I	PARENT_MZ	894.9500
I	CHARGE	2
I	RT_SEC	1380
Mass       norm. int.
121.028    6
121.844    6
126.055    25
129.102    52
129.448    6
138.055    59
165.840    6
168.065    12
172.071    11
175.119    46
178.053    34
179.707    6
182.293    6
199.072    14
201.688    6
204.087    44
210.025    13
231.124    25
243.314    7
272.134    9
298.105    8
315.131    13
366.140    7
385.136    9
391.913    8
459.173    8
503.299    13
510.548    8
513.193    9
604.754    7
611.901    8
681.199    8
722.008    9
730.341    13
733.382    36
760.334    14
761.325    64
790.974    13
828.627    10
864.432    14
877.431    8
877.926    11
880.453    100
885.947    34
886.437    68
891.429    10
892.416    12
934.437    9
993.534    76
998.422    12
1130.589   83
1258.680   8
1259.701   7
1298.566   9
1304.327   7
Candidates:
- QGESEKHIFTETINR, very strong
Elemental formula: C76H121N23O27
Monoisotopic mass: 1787.8802 Da
Protein match: Dynein axonemal heavy chain 8 (DNAH8, Q96JB1)
Location: 80-94
Species: Homo sapiens
Neutral mass: 1787.885 Da
Fragment matches: y1 (175.12), y4 (503.30), y6 (733.38), y7 (880.45), y8 (993.53), y9 (1130.59), y10 (1258.68), b3 (315.13), y2-NH3 (272.13), b3-NH3 (298.11), b4-NH3 (385.14), b5-H2O (513.19), b8-H2O (891.43), b8-NH3 (892.42), precursor-H2O^2 (885.95), precursor-NH3^2 (886.44)

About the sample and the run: Organism of origin: Homo sapiens. Sample conditions: material: ejaculated spermatozoa. Enzyme used for proteolysis: trypsin. Tandem mass spectra were obtained by HCD.